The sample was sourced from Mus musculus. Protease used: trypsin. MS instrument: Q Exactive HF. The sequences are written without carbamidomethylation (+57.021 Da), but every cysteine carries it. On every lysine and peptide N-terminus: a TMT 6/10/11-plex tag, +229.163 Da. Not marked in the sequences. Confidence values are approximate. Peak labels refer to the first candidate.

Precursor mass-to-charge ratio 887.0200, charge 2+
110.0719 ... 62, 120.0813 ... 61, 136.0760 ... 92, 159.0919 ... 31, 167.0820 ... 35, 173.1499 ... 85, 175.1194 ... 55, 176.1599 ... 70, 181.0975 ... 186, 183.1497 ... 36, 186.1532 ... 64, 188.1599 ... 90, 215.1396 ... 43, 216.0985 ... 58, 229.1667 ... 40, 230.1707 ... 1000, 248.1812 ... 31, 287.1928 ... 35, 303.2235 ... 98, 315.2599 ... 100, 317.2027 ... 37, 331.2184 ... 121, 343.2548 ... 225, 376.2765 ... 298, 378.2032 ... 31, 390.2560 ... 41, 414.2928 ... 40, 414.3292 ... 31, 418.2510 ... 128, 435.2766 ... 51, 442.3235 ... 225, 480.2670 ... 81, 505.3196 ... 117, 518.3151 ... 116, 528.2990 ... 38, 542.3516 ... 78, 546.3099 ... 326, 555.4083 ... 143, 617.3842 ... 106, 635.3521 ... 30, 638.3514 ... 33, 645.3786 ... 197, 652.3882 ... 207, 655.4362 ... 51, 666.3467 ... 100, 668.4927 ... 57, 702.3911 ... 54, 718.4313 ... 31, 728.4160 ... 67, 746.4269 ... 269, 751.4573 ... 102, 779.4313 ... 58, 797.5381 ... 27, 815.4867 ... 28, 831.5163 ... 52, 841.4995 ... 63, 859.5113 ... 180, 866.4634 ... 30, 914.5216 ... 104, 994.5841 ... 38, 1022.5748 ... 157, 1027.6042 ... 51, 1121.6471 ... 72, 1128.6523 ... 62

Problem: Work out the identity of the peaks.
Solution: 376.2765 [y1 +K], 505.3196 [y2 +E], 652.3882 [y3 +F], 751.4573 [y4 +V], 914.5216 [y5 +Y], 1027.6042 [y6 +L], 1128.6523 [y7 +T], 331.2184 [b1 +T], 418.2510 [b2 +S], 546.3099 [b3 +Q], 645.3786 [b4 +V], 746.4269 [b5 +T], 859.5113 [b6 +L], 1022.5748 [b7 +Y], 1121.6471 [b8 +V], 528.2990 [b3-18], 728.4160 [b5-18], 841.4995 [b6-18], 303.2235 [a1], 390.2560 [a2], 518.3151 [a3], 617.3842 [a4], 718.4313 [a5], 831.5163 [a6], 994.5841 [a7], 215.1396 [TL internal], 216.0985 [SQ internal], 378.2032 [TLY internal], 120.0813 [immonium F], 136.0760 [immonium Y], 230.1707 [intact tag]

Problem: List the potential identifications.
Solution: TSQVTLYVFEK - 0.99